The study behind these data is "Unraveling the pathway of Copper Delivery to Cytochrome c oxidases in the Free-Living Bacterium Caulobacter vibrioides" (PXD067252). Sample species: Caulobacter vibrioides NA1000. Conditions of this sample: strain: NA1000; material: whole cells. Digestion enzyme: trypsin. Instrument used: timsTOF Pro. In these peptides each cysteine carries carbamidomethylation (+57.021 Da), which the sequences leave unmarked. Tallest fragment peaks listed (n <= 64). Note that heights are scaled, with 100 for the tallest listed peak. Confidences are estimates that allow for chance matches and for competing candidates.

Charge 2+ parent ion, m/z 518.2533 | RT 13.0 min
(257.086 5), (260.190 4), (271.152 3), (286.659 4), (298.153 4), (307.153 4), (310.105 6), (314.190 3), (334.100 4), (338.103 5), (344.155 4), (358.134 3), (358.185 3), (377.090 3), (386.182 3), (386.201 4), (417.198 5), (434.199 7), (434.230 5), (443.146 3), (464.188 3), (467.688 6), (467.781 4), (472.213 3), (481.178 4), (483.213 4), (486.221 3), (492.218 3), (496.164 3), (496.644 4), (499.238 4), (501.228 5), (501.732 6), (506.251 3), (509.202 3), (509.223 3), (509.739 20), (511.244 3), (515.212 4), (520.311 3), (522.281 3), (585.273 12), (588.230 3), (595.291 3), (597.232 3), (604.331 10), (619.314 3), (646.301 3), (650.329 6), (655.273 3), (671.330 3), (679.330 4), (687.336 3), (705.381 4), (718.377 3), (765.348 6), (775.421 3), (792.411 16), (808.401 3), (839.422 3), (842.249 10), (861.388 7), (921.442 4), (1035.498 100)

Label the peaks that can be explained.
y5 = 650.33, y6 +D = 765.35, b2 +RN = 271.15, b3 +D = 386.18, b5 +QA = 585.27, b7 +FE = 861.39, y3-NH3 = 434.20, a3 = 358.19, precursor-NH3++ = 509.74, precursor = 1035.50

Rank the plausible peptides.
RNDQAFER
Estimated confidence: fairly high, 95%
Could also be: none in contention

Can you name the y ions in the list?
y5 and y6.